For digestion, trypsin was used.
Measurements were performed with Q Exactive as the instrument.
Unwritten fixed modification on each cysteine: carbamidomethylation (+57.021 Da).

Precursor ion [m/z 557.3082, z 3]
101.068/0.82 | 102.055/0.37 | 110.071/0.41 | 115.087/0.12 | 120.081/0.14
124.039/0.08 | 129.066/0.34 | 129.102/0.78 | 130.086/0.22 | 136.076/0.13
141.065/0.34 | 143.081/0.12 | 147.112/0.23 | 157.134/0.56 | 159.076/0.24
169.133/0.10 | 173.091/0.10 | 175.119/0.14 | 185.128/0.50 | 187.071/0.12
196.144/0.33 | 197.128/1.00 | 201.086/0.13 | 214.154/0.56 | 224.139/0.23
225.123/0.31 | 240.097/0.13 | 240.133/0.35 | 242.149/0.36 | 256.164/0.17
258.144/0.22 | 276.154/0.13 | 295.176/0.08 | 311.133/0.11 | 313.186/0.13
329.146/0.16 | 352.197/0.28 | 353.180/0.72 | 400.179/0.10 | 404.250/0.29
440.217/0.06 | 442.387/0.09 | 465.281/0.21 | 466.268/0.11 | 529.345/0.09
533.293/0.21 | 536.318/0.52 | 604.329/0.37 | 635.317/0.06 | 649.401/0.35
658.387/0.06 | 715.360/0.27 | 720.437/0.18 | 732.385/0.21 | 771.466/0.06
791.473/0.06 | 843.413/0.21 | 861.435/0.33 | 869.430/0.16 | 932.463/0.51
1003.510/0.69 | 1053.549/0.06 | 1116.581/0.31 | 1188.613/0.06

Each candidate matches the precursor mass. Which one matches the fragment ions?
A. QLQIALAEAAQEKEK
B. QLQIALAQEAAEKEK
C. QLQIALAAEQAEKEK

C, i.e. QLQIALAAEQAEKEK. Matched b and y ions: 9 for A, 9 for B and 11 for C.

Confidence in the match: 99%
Peak labels: imm. E at 102.055, int(AA-28) at 115.087, y(1)-18 at 129.102, y(1)-17 at 130.086, int(AA) at 143.081, y(1) at 147.112, int(IA-28) at 157.134, int(AE-28) at 173.091, int(IA) at 185.128, int(AE) at 201.086, a(2) at 214.154, b(2)-18 at 224.139, b(2)-17 at 225.123, b(2) at 242.149, int(ALA) at 256.164, y(2)-18 at 258.144, y(2) at 276.154, int(AEQ-18) at 311.133, int(QIA) at 313.186, int(AEQ) at 329.146, b(3)-18 at 352.197, b(3)-17 at 353.180, int(AAEQ) at 400.179, y(3) at 404.250, b(4)-18 at 465.281, b(4)-17 at 466.268, y(4) at 533.293, b(5)-18 at 536.318, y(5) at 604.329, b(6)-18 at 649.401, y(6)-17 at 715.360, b(7)-18 at 720.437, y(6) at 732.385, b(8)-18 at 791.473, y(7)-18 at 843.413, y(7) at 861.435, y(8) at 932.463, y(9) at 1003.510, y(10) at 1116.581